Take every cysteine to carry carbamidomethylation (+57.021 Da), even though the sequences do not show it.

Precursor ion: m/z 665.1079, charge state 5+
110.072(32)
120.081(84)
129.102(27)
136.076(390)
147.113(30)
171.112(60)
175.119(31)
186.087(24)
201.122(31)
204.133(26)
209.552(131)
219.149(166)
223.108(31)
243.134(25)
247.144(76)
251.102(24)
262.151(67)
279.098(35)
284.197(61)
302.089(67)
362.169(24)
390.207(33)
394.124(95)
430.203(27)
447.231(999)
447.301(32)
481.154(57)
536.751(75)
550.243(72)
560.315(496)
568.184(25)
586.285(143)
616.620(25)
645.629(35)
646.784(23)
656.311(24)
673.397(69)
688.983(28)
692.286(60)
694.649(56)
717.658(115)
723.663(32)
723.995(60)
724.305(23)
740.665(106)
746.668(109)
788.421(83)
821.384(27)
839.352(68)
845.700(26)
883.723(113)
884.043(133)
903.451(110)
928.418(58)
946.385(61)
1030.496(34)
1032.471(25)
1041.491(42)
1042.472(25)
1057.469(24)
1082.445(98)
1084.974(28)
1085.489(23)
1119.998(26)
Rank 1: RPEYFQHNVPQHSSSASESSYDDLLGQSR 0.90
PTMs: none
Molecular formula: C141H209N43O51
Theoretical neutral mass: 3320.5083 Da
Intensity explained: 63%
Cleavages seen: 12 of 28
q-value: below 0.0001
Residues whose order the peaks leave open: R1-N8, P10-E18, S20-Y21
Peak identities:
y4: 447.231
y5: 560.315
imm. Y: 136.076
b9^2: 586.285
y20^3: 717.658
y8: 903.451
YDD internal: 394.124
imm. F: 120.081
y7: 788.421
b8^2: 536.751
y6: 673.397
y2: 262.151
LLG internal: 284.197
b19^3 isotope: 723.995
LG internal: 171.112
SYDD internal: 481.154
b18^3: 694.649
YD internal: 279.098
y3: 390.207
imm. H: 110.072
b19^3: 723.663
y1: 175.119
SY-28 internal: 223.108
y4-17: 430.203
b20-17^2: 1119.998
b18-18^2: 1032.471
SY internal: 251.102
GQ internal: 186.087

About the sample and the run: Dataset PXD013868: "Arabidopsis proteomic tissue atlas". Biological source: Arabidopsis thaliana. Recorded for this sample: strain: Columbia-0; genotype: wild type. Cleaved with trypsin. MS/MS on Q Exactive HF, fragmentation by HCD.